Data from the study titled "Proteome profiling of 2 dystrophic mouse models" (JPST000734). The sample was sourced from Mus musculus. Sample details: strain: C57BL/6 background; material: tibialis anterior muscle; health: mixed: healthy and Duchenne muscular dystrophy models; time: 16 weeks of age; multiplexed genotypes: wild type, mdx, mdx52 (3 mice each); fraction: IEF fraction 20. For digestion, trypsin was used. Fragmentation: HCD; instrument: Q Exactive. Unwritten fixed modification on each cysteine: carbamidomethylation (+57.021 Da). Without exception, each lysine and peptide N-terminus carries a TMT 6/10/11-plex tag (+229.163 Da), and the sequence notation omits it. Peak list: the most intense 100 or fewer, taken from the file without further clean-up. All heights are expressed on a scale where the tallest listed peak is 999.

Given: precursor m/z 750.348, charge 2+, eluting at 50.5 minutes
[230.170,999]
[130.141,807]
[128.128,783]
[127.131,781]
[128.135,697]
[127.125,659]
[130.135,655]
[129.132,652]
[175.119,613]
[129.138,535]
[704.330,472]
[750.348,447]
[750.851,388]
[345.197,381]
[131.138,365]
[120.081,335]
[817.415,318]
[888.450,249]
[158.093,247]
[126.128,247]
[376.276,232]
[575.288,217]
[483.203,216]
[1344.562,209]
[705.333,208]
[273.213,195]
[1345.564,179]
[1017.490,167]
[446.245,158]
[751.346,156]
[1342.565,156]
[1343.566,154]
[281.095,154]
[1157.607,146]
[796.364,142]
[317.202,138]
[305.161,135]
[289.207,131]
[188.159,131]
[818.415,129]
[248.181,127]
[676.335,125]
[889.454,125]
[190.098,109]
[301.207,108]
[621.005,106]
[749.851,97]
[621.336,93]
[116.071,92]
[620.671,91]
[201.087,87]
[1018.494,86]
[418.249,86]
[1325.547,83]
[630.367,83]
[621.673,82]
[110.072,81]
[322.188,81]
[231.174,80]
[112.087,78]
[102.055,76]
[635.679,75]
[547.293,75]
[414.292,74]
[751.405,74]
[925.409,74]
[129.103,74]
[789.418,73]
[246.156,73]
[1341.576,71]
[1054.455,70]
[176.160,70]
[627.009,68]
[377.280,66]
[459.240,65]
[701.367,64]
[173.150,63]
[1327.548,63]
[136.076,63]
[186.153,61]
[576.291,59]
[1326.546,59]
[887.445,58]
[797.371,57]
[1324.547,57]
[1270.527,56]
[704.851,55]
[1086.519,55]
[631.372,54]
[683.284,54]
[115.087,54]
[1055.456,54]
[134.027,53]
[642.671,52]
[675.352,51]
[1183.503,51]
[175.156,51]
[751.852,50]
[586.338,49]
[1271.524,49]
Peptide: none found